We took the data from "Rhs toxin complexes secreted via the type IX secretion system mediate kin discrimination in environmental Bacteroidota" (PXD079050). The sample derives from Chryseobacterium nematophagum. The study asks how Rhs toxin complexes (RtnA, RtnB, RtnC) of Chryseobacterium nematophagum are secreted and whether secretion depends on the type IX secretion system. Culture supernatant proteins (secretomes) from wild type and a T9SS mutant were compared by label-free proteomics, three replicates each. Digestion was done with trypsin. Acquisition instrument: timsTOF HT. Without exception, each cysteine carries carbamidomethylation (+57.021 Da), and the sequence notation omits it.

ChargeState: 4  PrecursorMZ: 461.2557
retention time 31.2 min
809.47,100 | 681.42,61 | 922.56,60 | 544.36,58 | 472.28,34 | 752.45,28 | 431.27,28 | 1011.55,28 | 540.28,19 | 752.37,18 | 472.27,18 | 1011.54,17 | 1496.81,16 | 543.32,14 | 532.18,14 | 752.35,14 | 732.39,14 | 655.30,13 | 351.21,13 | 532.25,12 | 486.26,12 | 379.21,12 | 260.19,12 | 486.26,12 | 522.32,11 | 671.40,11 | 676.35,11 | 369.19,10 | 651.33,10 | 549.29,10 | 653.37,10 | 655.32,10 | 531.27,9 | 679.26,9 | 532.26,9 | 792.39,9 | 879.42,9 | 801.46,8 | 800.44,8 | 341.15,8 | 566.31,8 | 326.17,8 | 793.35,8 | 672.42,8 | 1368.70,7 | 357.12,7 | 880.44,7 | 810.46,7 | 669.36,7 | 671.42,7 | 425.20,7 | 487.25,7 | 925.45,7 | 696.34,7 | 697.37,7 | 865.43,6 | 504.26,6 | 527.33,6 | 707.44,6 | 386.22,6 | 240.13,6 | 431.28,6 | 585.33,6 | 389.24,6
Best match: VFVKELDPNEKAPDIK
Chance of being right: 0.90
Chemical formula: C84H136N20O26; Monoisotopic mass: 1840.9935 Da; Mass error: +0.1 ppm; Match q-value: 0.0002; Precursor neutral mass: 1840.994 Da
Ions assigned: y2 (260.19), y4 (472.28), y5 (543.32), y6 (671.40), y12-NH3²⁺ (676.35), y7 (800.44), y9 (1011.54), y12 (1368.70), y13 (1496.81)